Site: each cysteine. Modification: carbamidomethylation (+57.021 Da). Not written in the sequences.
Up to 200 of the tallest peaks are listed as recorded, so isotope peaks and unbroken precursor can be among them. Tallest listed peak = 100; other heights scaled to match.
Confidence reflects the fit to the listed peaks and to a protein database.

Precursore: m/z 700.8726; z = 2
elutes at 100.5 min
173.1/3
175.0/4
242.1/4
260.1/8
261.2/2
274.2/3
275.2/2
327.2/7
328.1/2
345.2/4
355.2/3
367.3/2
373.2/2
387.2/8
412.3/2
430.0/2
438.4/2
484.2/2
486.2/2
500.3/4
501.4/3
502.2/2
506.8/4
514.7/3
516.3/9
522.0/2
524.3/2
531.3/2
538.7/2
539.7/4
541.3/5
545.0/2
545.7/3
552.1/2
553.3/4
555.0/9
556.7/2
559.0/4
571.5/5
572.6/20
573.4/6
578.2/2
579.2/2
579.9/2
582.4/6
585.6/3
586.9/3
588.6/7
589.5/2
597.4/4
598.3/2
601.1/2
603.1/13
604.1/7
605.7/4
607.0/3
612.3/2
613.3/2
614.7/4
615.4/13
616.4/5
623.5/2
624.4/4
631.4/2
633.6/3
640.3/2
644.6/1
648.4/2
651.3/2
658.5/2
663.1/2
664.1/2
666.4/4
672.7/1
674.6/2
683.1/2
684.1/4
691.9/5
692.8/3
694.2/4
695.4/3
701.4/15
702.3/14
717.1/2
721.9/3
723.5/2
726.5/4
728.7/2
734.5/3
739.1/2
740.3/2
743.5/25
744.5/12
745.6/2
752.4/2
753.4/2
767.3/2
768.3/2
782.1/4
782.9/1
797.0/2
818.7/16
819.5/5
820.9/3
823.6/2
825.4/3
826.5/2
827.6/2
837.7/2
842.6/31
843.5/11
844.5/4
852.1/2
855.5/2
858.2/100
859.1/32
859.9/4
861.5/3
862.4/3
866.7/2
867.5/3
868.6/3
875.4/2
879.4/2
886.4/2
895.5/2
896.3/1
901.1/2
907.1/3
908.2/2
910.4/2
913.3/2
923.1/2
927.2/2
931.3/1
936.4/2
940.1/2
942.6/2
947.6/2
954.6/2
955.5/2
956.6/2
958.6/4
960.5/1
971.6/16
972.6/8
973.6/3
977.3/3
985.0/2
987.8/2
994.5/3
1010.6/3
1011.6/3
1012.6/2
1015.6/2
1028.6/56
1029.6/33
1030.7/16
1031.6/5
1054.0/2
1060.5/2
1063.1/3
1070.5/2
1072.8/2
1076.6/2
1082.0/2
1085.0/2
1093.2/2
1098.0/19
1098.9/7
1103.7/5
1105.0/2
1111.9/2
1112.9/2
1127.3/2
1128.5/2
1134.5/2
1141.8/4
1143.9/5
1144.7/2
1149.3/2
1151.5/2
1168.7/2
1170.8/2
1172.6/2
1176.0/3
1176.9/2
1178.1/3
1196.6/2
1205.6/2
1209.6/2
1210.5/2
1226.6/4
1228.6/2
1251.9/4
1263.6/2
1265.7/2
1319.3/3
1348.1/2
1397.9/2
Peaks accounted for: y(2) 274.2, y(4) 500.3, y(5) 615.4, y(6) 743.5, y(7) 842.6, y(8) 971.6, y(9) 1028.6, y(10) 1141.8, b(2) 173.1, b(3) 260.1, y(5)-H2O 597.4, y(6)-NH3 726.5, y(8)-NH3 954.6, y(9)-H2O 1010.6, b(3)-H2O 242.1, b(4)-H2O 355.2, b(6)-H2O 541.3, a(4) 345.2, y(5)+i 616.4, y(6)+i 744.5, y(7)+i 843.5, y(8)+i 972.6, y(9)+i 1029.6
Match: GDSLGEVQDLLVR (confident)
Modified residues: none
Calculated monoisotopic mass: 1399.7307 Da
Precursor mass error: -0.0 ppm
Explained intensity: 27%
Bond coverage: 9 of 12
Organism: Homo sapiens
Observed mass: 1399.731 Da

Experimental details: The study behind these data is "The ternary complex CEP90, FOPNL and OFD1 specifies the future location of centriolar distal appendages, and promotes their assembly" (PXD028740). The biological material was derived from Homo sapiens. Experimental condition: strain: HEK293 Flp-In T-REx; material: centrosome-nucleus complexes; extract: streptavidin pull-down (BioID). Proteins were cut into peptides with trypsin. How were the spectra acquired? On Orbitrap Fusion, using CID. Fragment m/z values are accurate only to about 0.5.